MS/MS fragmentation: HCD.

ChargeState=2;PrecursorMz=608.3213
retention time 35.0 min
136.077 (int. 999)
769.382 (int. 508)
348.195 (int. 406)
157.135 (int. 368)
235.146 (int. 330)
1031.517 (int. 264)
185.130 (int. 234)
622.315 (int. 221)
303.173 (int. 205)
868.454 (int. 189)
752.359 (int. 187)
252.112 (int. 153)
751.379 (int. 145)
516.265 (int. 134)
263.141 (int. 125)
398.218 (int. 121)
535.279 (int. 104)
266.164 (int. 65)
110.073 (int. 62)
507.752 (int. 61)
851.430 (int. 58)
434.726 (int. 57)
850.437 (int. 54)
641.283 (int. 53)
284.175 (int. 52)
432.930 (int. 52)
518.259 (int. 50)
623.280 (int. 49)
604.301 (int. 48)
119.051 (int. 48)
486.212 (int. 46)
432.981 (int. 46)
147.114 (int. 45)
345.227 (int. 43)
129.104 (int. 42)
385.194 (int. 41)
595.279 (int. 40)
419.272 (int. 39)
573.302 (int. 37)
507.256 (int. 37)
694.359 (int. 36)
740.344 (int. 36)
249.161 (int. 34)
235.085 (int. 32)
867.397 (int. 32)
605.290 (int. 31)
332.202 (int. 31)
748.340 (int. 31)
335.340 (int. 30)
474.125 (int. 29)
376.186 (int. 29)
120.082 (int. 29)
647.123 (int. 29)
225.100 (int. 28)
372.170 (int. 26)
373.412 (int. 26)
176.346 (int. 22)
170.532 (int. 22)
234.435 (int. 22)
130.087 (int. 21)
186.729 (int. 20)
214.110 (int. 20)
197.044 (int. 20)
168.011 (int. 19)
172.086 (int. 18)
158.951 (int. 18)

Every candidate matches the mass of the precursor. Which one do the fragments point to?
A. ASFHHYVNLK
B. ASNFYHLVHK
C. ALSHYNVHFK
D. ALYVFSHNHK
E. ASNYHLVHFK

The answer is D, ALYVFSHNHK. Count of matched b and y ions: 2 for A, 2 for B, 4 for C, 13 for D and 1 for E.

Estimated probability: 99%
Fragment ions:
- immonium H, 110.073
- immonium F, 120.082
- y1-H2O, 129.104
- y1-NH3, 130.087
- immonium Y, 136.077
- y1, 147.114
- a2, 157.135
- b2, 185.130
- int(SH), 225.100
- int(YV-CO), 235.146
- int(HN), 252.112
- int(YV), 263.141
- y2-H2O, 266.164
- y2, 284.175
- b3, 348.195
- int(FSH), 372.170
- y6-H2O++, 376.186
- y6++, 385.194
- y3, 398.218
- y7++, 434.726
- int(FSHN), 486.212
- y8-H2O++, 507.256
- y8-NH3++, 507.752
- y8++, 516.265
- y4, 535.279
- y5-H2O, 604.301
- y5-NH3, 605.290
- y5, 622.315
- y6-H2O, 751.379
- y6-NH3, 752.359
- y6, 769.382
- y7-H2O, 850.437
- y7-NH3, 851.430
- y7, 868.454
- y8, 1031.517